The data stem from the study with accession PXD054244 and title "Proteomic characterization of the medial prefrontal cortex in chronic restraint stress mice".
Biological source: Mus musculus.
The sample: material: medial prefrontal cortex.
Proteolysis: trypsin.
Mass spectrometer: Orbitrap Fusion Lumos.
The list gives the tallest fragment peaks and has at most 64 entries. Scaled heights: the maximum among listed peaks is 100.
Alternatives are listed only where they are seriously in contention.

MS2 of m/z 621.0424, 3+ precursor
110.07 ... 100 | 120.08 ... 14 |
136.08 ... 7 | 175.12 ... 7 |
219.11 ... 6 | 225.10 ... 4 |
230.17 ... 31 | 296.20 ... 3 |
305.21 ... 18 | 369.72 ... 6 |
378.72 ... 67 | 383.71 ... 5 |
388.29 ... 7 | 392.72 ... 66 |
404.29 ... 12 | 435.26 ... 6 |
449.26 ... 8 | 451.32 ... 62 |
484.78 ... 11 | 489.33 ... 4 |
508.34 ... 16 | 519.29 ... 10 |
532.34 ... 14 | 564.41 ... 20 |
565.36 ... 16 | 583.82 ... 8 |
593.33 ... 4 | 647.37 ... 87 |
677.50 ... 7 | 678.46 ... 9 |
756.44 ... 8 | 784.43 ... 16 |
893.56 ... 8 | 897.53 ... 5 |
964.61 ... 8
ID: (tmtpro)-VQDHIASELLK(tmtpro)
Confidence in the match: 99%
Elemental formula: C71[13C]14H143N17[15N]4O24; Monoisotopic mass: 1860.0966 Da; Precursor error: +4.7 ppm; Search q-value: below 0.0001; Protein: Microtubule-associated protein 6 (Map6, Q7TSJ2); Residues: 663-673; Order not fixed by the main ion series: S7-E8
Labelled peaks:
110.07 ... 100 = imm(H) | 120.08 ... 14 = ? |
136.08 ... 7 = ? | 175.12 ... 7 = ? |
219.11 ... 6 = ? | 225.10 ... 4 = ? |
230.17 ... 31 = ? | 296.20 ... 3 = ? |
305.21 ... 18 = tag ion | 369.72 ... 6 = ? |
378.72 ... 67 = ? | 383.71 ... 5 = b4-H2O 2+ |
388.29 ... 7 = ? | 392.72 ... 66 = b4 2+ |
404.29 ... 12 = b1 | 435.26 ... 6 = ? |
449.26 ... 8 = b5 2+ | 451.32 ... 62 = y1 |
484.78 ... 11 = b6 2+ | 489.33 ... 4 = ? |
508.34 ... 16 = ? | 519.29 ... 10 = b7-H2O 2+ |
532.34 ... 14 = b2 | 564.41 ... 20 = y2 |
565.36 ... 16 = ? | 583.82 ... 8 = b8-H2O 2+ |
593.33 ... 4 = ? | 647.37 ... 87 = b3 |
677.50 ... 7 = y3 | 678.46 ... 9 = ? |
756.44 ... 8 = a4 | 784.43 ... 16 = b4 |
893.56 ... 8 = y5 | 897.53 ... 5 = ? |
964.61 ... 8 = y6